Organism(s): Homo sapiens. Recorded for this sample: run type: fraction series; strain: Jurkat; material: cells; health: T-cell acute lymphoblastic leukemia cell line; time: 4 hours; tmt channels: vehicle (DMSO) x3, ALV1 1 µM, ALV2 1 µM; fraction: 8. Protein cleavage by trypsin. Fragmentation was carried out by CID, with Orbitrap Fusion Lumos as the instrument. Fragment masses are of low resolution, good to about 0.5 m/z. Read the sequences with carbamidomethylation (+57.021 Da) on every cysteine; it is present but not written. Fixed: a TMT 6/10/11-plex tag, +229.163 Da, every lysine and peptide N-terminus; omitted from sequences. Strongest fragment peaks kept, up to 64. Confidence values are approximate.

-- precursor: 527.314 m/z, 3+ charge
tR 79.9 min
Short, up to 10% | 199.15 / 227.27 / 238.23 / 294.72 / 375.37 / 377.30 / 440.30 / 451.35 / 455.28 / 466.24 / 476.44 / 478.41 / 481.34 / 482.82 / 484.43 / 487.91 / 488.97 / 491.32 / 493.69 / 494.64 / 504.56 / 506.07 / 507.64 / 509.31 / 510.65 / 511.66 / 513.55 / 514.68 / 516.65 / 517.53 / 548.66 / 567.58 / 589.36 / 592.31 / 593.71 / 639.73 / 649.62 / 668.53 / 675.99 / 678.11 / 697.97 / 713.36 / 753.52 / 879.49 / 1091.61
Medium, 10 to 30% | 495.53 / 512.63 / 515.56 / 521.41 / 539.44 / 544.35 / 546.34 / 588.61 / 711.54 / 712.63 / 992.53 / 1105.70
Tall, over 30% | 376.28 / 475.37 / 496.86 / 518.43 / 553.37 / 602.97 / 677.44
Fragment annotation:
376.28 → y1
879.49 → y5
440.30 → y5^2
992.53 → y6
496.86 → y6^2
1105.70 → y7
553.37 → y7^2
475.37 → b2
1091.61 → b7
546.34 → b7^2
602.97 → b8^2
544.35 → y7-H2O^2
521.41 → p-H2O^3
377.30 → y1 iso1
476.44 → b2 iso1
Suggested sequence: NMLLNFEIK
Confidence: 0.70